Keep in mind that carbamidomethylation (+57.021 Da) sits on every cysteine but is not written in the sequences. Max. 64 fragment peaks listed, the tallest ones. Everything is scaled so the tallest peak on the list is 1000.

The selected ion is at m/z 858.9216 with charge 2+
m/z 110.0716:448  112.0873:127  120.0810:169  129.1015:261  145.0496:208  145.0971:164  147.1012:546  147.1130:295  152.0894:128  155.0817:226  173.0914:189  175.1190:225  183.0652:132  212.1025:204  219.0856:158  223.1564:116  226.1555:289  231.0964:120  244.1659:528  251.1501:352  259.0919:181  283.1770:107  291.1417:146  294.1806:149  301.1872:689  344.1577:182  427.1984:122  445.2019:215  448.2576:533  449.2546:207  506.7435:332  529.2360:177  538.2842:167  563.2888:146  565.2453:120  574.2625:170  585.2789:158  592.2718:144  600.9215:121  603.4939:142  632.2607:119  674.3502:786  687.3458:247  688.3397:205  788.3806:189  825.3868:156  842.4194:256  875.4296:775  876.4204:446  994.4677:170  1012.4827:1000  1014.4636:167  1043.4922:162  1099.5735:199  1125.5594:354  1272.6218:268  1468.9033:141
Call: ATGNTFLHSNPEFGPK [very strong]
Chemical formula: C77H113N21O24; Calculated mass: 1715.8267 Da; Observed mass: 1715.829 Da; Order not fixed by the main ion series: A1-T2, G3-N4, P11-E12
Fragment ions:
147.1130,y1
244.1659,y2
301.1872,y3
448.2576,y4
674.3502,y6
788.3806,y7
875.4296,y8
1012.4827,y9
506.7435,y9(2+)
1125.5594,y10
563.2888,y10(2+)
1272.6218,y11
687.3458,y12(2+)
173.0914,b2
344.1577,b4
445.2019,b5
592.2718,b6
842.4194,b8
1043.4922,b10
129.1015,y1-H2O
226.1555,y2-H2O
283.1770,y3-H2O
994.4677,y9-H2O
155.0817,b2-H2O
212.1025,b3-H2O
427.1984,b5-H2O
574.2625,b6-H2O
688.3397,b7-NH3
825.3868,b8-NH3
145.0971,a2
223.1564,internal LH-CO
251.1501,internal LH
110.0716,H immonium
120.0810,F immonium

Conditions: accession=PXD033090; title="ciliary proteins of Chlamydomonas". Sample from Chlamydomonas reinhardtii. The study asks how different transition zone proteins control the protein composition of cilia in Chlamydomonas reinhardtii. Cilia were isolated from wild type and three transition zone mutants (tctn1, cep290, nphp4) and profiled by label-free proteomics. Experimental condition: strain: 21gr (CC-1690, mt+); genotype: wild type; material: cilia. Protease: trypsin. The instrument in this experiment was Q Exactive HF; ions were fragmented by HCD.